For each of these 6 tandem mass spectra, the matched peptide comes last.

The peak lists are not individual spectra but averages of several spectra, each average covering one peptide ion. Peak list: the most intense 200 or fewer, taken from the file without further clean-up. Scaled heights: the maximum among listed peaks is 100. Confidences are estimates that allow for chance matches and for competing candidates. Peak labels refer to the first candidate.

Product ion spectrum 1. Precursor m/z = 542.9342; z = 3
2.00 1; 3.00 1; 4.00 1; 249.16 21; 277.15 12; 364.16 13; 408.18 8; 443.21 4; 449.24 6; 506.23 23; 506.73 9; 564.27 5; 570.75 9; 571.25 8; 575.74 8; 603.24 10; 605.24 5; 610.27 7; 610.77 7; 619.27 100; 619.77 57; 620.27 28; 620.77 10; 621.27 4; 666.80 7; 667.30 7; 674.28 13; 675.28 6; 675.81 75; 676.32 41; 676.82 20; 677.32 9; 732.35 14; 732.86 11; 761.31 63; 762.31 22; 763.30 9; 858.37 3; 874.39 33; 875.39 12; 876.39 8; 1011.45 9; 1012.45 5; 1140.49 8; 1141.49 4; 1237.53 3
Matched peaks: y10(2+) 619.27; y11(2+) 675.81; y6 761.31; y10(2+) isotope 619.77; y11(2+) isotope 676.32; y7 874.39; y10(2+) 2nd isotope 620.27; y8(2+) 506.23; y6 isotope 762.31; a2 249.16; y11(2+) 2nd isotope 676.82; y12(2+) 732.35; y5 674.28; int PEH 364.16; y7 isotope 875.39; b2 277.15; y12(2+) isotope 732.86; y10(2+) 3rd isotope 620.77; y4 603.24; y8 1011.45; y11(2+) 3rd isotope 677.32; y8(2+) isotope 506.73; y6 2nd isotope 763.30; y9(2+) 570.75; y9 1140.49; y7 2nd isotope 876.39; y9(2+) isotope 571.25; y10-H2O(2+) isotope 610.77; y11-NH3(2+) 667.30; y10-H2O(2+) 610.27; y11-H2O(2+) 666.80; y5 isotope 675.28; int PEHIS 564.27; y8 isotope 1012.45; y3 443.21; y9 isotope 1141.49; y10 1237.53
Peptide: YLLPEHISAC(cam)HMR
Certainty: confident, 99%
Elemental formula: C71H111N21O19S2
Cleavages seen: 10 of 12

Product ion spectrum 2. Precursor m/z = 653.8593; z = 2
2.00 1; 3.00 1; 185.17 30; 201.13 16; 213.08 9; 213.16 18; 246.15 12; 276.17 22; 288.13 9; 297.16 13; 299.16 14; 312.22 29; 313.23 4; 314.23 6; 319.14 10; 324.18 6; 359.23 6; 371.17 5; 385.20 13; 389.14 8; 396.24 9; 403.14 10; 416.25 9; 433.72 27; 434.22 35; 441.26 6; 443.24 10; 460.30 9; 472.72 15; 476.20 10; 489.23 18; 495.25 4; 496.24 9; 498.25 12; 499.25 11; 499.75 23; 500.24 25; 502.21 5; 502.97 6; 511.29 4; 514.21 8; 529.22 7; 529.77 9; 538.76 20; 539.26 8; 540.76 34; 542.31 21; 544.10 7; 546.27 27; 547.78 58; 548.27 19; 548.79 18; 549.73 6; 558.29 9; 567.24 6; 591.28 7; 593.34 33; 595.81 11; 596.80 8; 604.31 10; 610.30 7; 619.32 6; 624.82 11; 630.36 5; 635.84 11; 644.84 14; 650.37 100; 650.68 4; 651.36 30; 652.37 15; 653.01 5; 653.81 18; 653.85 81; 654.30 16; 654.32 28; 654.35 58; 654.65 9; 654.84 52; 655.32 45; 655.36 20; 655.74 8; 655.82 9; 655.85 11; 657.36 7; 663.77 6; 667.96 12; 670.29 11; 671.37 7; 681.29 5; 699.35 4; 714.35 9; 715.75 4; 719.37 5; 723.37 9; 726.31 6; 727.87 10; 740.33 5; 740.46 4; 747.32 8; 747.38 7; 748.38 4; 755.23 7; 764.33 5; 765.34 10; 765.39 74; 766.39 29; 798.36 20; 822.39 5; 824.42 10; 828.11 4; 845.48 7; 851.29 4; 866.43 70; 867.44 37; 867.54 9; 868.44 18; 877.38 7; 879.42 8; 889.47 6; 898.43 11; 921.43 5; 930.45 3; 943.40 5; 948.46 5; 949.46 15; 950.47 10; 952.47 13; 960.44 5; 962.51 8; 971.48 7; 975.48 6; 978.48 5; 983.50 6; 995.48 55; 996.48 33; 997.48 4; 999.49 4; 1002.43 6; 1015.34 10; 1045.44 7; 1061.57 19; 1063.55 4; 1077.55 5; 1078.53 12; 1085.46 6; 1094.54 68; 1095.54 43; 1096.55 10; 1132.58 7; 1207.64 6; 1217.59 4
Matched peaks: y6 650.37; precursor(2+) 653.85; y7 765.39; y8 866.43; y10 1094.54; precursor(2+) isotope 654.35; y10(2+) 547.78; y9 995.48; y10 isotope 1095.54; y8 isotope 867.44; y9 isotope 996.48; y5 593.34; a2 185.17; y6 isotope 651.36; y7 isotope 766.39; b3 312.22; y8(2+) 433.72; b5 542.31; y10-H2O(2+) 538.76; b10 1061.57; y10(2+) isotope 548.27; b2 213.16; y9-H2O(2+) 489.23; y8 2nd isotope 868.44; y6 2nd isotope 652.37; precursor-H2O(2+) 644.84; y2 246.15; y9(2+) 498.25; y11-NH3(2+) 595.81; y11(2+) 604.31; y10 2nd isotope 1096.55; int ETN(deam)G 403.14; int IVET 443.24; b11-NH3(2+) 558.29; b7 714.35; y10-H2O(2+) isotope 539.26; b6 657.36; b11 1132.58; y11 1207.64; b4 441.26; y3 359.23; y9-NH3 978.48; b9 948.46; y10-NH3 1077.55; b3 isotope 313.23; y9 2nd isotope 997.48; b9-H2O 930.45
Peptide: VIVETN(deam)GPHIAR
Certainty: confident, 99%
Elemental formula: C57H95N17O18
Cleavages seen: 10 of 11

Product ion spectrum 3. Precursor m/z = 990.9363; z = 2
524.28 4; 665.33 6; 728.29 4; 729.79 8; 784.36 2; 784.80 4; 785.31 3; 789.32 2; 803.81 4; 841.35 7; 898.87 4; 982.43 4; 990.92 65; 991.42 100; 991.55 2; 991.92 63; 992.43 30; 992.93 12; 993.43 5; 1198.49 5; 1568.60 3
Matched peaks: precursor(2+) isotope 991.42; precursor(2+) 990.92; precursor(2+) 2nd isotope 991.92; precursor(2+) 3rd isotope 992.43; y13(2+) 841.35; y12(2+) 784.80; y12(2+) isotope 785.31; y12 1568.60; y6 784.36
Peptide: WLLDHC(cam)QEDMEFMVK
Certainty: fairly confident, 90%
Elemental formula: C87H129N21O26S3
Cleavages seen: 3 of 14

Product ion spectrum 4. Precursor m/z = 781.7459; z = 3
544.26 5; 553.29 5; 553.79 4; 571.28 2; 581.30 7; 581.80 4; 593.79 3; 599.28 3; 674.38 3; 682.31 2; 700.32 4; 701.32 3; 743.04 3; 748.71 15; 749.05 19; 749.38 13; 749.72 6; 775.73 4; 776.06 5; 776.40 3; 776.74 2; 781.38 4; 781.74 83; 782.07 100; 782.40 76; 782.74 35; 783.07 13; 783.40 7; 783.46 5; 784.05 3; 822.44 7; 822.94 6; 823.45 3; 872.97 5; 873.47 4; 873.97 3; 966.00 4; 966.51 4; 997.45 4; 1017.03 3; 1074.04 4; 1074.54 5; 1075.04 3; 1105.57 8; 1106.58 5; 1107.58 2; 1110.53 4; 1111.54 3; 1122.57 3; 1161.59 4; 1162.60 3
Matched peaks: precursor(3+) isotope 782.07; precursor(3+) 781.74; precursor(3+) 2nd isotope 782.40; precursor(3+) 3rd isotope 782.74; y20(3+) isotope 749.05; y20(3+) 748.71; y20(3+) 2nd isotope 749.38; y10 1105.57; y15(2+) 822.44; y15(2+) isotope 822.94; y20(3+) 3rd isotope 749.72; precursor-H2O(3+) isotope 776.06; y10 isotope 1106.58; y16(2+) 872.97; y10(2+) 553.29; y19(2+) isotope 1074.54; b10 1110.53; y19(2+) 1074.04; b6 700.32; y16(2+) isotope 873.47; y10(2+) isotope 553.79; b9 997.45; precursor-H2O(3+) 775.73; y17(2+) isotope 966.51; y17(2+) 966.00; y15(2+) 2nd isotope 823.45; y19(2+) 2nd isotope 1075.04; b5 599.28; b10 isotope 1111.54; precursor-H2O(3+) 2nd isotope 776.40; y16(2+) 2nd isotope 873.97; b6 isotope 701.32; y20(2+) 1122.57; y10 2nd isotope 1107.58; a5 571.28; b6-H2O 682.31; precursor-H2O(3+) 3rd isotope 776.74
Peptide: VPDTWTPAEIKPYTAGENLLK
Certainty: fairly confident, 90%
Elemental formula: C108H167N25O33
Cleavages seen: 8 of 20

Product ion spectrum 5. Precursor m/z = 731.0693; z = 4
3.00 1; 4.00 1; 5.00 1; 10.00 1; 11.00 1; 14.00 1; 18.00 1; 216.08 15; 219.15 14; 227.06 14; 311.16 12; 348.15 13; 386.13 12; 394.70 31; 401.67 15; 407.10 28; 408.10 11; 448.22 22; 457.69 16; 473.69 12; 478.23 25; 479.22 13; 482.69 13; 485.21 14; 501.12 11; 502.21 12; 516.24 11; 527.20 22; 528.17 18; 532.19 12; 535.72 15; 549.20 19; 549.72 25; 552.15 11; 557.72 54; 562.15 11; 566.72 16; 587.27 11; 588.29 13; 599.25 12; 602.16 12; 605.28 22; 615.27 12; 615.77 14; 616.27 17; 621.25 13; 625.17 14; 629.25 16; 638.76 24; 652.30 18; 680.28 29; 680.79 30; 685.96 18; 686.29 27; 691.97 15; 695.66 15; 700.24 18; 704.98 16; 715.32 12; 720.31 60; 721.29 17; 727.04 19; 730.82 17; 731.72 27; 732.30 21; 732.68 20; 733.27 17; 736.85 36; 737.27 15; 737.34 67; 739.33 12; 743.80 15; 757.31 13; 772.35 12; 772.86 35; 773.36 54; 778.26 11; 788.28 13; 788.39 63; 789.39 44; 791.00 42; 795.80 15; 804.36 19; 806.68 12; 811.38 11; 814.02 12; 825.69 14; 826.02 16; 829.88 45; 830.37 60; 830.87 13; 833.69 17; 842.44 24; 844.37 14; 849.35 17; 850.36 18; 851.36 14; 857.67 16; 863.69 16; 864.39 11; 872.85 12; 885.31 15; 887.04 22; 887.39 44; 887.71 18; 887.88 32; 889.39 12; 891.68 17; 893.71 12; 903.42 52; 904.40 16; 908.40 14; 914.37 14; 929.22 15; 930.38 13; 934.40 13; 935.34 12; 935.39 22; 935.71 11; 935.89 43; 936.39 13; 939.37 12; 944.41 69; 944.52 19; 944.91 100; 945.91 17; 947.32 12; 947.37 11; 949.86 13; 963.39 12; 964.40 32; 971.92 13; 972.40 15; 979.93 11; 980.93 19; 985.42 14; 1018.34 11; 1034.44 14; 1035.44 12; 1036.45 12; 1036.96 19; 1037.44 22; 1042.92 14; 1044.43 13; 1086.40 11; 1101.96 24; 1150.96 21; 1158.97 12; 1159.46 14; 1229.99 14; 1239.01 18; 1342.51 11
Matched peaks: y17(2+) isotope 944.91; y17(2+) 944.41; b7 720.31; y15(2+) isotope 830.37; y15(2+) 829.88; y16(2+) 887.39; y17-NH3(2+) 935.89; y13(2+) 736.85; y16(2+) isotope 887.88; y12(2+) isotope 680.79; y12(2+) 680.28; y7 842.44; y17-H2O(2+) 935.39; b6 605.28; y8-H2O(2+) 448.22; y19(2+) 1036.96; b8 isotope 850.36; b8 849.35; y11(2+) isotope 616.27; y23(3+) isotope 826.02; y11(2+) 615.77; b8 2nd isotope 851.36; a2 219.15; y23(3+) 825.69; y21(2+) isotope 1159.46; b10 1034.44; y17-NH3(2+) isotope 936.39; y15(2+) 2nd isotope 830.87; b10 isotope 1035.44; b10 2nd isotope 1036.45; y14(2+) 772.35; y21(2+) 1158.97; b9 963.39; b5-H2O 516.24; y18(2+) 979.93; b6-H2O 587.27
Peptide: VFAESADENANDDALEDSDAKDDHLSK
Certainty: fairly confident, 90%
Elemental formula: C119H181N33O53
Cleavages seen: 13 of 26

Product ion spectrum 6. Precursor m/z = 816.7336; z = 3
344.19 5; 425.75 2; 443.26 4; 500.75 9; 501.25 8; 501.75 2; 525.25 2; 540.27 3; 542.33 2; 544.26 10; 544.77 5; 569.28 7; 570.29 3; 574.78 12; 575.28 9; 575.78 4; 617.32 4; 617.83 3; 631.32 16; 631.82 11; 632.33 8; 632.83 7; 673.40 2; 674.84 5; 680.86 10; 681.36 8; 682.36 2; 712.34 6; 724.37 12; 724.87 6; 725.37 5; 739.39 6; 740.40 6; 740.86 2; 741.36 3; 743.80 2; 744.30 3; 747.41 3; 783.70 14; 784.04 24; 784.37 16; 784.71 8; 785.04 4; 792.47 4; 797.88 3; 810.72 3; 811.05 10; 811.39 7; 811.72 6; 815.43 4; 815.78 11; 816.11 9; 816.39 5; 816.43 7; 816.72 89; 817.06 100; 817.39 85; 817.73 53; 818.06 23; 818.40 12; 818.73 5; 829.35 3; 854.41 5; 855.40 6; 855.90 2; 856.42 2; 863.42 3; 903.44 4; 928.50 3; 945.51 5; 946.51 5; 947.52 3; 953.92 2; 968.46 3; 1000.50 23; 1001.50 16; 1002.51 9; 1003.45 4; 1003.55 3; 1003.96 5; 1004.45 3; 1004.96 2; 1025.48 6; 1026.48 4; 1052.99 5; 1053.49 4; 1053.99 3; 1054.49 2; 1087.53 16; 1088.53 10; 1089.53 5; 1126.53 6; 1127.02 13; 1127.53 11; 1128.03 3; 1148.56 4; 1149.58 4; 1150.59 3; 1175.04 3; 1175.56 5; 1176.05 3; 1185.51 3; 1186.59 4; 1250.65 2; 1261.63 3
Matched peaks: precursor(3+) isotope 817.06; precursor(3+) 816.72; precursor(3+) 2nd isotope 817.39; precursor(3+) 3rd isotope 817.73; y22(3+) isotope 784.04; y22(3+) 2nd isotope 784.37; y22(3+) 783.70; y21(2+) isotope 1127.02; y21(2+) 2nd isotope 1127.53; precursor-NH3(3+) 811.05; y22(3+) 3rd isotope 784.71; y5 569.28; precursor-NH3(3+) isotope 811.39; y10 1025.48; y7 739.39; y21(2+) 1126.53; y7 isotope 740.40; b16(2+) 855.40; precursor-NH3(3+) 2nd isotope 811.72; b13(2+) 712.34; y20(2+) 1052.99; y8 854.41; b3 344.19; y19(2+) isotope 1003.96; y22(2+) isotope 1175.56; y20(2+) isotope 1053.49; b7 792.47; b4 443.26; y19(2+) 1003.45; y10 isotope 1026.48; y11 1185.51; precursor-H2O(3+) 810.72; y22(2+) 1175.04; y21(2+) 3rd isotope 1128.03; y22(2+) 2nd isotope 1176.05; b14(2+) isotope 741.36; y5 isotope 570.29; y14(2+) isotope 744.30; y9 968.46; b15(2+) 797.88; y20(2+) 2nd isotope 1053.99; y19(2+) 2nd isotope 1004.45; y18(2+) 953.92; y14(2+) 743.80; b16(2+) isotope 855.90; y19(2+) 3rd isotope 1004.96; b5 542.33; b14(2+) 740.86; y20(2+) 3rd isotope 1054.49
Peptide: VPFVVLHGIGDEC(cam)GNDGLSSFTK
Certainty: confident, 99%
Elemental formula: C108H166N28O35S
Cleavages seen: 13 of 22

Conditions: Sampled organism(s): Zea mays. Peptides were fragmented with CID.